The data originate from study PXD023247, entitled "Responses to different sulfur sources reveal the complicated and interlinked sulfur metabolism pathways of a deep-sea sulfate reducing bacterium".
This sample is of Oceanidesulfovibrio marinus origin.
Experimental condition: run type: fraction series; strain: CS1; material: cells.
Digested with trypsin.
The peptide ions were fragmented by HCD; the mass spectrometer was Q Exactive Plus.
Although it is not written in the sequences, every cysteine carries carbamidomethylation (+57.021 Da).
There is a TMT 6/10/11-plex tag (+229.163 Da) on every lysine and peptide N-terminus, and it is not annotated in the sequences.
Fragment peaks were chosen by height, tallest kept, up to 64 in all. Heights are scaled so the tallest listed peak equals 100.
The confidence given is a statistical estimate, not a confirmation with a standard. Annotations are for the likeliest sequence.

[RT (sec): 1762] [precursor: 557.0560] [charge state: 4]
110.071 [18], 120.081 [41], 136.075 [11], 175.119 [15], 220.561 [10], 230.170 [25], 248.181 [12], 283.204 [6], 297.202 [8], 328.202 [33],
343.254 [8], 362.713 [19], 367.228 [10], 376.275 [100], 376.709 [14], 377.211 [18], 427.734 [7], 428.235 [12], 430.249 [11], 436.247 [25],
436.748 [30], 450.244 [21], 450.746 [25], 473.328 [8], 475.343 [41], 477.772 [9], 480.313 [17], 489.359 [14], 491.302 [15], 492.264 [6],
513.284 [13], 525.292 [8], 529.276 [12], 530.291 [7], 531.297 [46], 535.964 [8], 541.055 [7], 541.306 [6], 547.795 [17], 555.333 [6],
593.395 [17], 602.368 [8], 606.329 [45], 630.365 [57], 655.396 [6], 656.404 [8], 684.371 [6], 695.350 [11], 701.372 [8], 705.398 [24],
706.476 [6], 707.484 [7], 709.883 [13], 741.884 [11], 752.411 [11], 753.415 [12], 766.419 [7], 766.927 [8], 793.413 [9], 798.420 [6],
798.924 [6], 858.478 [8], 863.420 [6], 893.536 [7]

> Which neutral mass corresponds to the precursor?
In daltons, 2224.195, from (m/z − 1.00728) × 4.

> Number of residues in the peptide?
16 amino acid residues.

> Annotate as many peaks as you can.
110.07: Imm-H; 230.17: cleaved tag; 376.28: y1; 430.25: b2; 475.34: y2; 513.28: b3-H2O; 531.30: b3; 541.06: precursor-CH4SO^4+; 541.31: precursor-CH4SO^4+ isotope; 602.37: a4; 630.37: b4; 684.37: y10^2+; 695.35: b11^2+; 709.88: y11-CH4SO^2+; 741.88: y11^2+; 766.42: y12-CH4SO^2+; 766.93: y12-CH4SO^2+ isotope; 793.41: b13-H2O^2+; 798.42: y12^2+; 798.92: y12^2+ isotope; 858.48: b6; 893.54: y6

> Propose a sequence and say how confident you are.
AETVLDAEHHGLTM(+15.99)VK
Chance of being right: 99%
Alternatives: none in contention

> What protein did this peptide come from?
endopeptidase La (E8L03_15900, A0ABX6NI45), residues 86 to 101 (not unique: other genes encoding it, 1).

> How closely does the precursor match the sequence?
The theoretical value, m/z 557.0555, yields a relative error of +1.0 ppm.